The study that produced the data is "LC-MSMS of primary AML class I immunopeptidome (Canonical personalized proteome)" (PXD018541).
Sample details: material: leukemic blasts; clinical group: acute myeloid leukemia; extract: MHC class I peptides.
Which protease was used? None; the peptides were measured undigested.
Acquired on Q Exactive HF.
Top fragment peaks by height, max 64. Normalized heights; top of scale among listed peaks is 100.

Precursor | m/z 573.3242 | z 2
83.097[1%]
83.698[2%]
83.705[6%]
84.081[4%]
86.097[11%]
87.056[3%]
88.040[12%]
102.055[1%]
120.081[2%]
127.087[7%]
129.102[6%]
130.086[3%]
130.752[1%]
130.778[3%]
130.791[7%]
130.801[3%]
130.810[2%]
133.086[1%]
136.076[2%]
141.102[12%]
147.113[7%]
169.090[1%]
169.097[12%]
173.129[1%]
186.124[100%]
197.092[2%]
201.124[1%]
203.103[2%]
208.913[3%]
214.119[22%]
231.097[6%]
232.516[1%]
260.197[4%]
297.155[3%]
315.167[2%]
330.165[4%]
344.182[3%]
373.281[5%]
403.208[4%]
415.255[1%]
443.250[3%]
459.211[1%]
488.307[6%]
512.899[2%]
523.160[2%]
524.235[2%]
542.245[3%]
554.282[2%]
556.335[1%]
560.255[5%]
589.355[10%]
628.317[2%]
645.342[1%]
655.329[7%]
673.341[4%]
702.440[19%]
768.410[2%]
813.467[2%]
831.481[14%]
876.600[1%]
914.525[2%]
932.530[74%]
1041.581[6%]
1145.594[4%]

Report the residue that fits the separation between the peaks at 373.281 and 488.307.
Observed 115.026, residue mass 115.027, matched to aspartate (D).

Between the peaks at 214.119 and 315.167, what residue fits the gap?
The residue mass of threonine (T) is 101.048, which matches the gap of 101.048.

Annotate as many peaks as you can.
84.081 immonium K-NH3
86.097 immonium L/I
87.056 a1
88.040 immonium D
102.055 immonium E
129.102 y1-H2O
130.086 y1-NH3
147.113 y1
173.129 internal VT-CO
186.124 a2
197.092 b2-NH3
201.124 internal VT
203.103 internal TE-CO
214.119 b2
231.097 internal TE
260.197 y2
297.155 b3-H2O
315.167 b3
330.165 internal VTE
344.182 internal TEL
373.281 y3
443.250 internal VTEL
459.211 internal ELTD
488.307 y4
589.355 y5
702.440 y6
813.467 y7-H2O
831.481 y7
914.525 y8-H2O
932.530 y8

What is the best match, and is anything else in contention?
{"NVTELTDLLK": "firm, 99%"}